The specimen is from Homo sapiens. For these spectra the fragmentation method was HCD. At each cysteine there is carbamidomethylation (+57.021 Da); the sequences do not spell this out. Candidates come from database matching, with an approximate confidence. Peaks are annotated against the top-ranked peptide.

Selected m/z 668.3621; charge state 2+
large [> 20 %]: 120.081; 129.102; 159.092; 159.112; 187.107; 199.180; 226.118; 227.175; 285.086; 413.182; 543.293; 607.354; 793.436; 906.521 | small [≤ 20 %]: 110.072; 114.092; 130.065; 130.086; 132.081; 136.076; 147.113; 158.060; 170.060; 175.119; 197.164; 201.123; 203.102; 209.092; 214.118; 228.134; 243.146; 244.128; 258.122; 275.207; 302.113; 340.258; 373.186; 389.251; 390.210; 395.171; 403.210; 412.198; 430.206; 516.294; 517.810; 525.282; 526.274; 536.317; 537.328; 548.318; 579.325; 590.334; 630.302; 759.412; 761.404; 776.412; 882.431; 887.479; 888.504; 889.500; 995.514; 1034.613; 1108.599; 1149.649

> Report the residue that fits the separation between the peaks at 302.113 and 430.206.
Subtraction gives 128.093, which matches the residue mass of lysine (K) (128.095).

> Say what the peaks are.
147.11  y1
275.21  y2
389.25  y3
536.32  y4
607.35  y5
793.44  y6
906.52  y7
1034.61  y8
517.81  y8++
1149.65  y9
302.11  b2
430.21  b3
543.29  b4
129.10  y1-H2O
130.09  y1-NH3
590.33  y5-NH3
776.41  y6-NH3
889.50  y7-NH3
412.20  b3-H2O
413.18  b3-NH3
525.28  b4-H2O
390.21  internal FNK
120.08  imm(F)
159.09  imm(W)

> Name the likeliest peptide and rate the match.
WDKIWAFNKK 99%

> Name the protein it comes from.
Bifunctional glutamate/proline--tRNA ligase (EPRS1, P07814), residues 489 to 498.

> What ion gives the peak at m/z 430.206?
m/z 430.206 is due to b3, that is, the first 3 residues (WDK), charge 1+.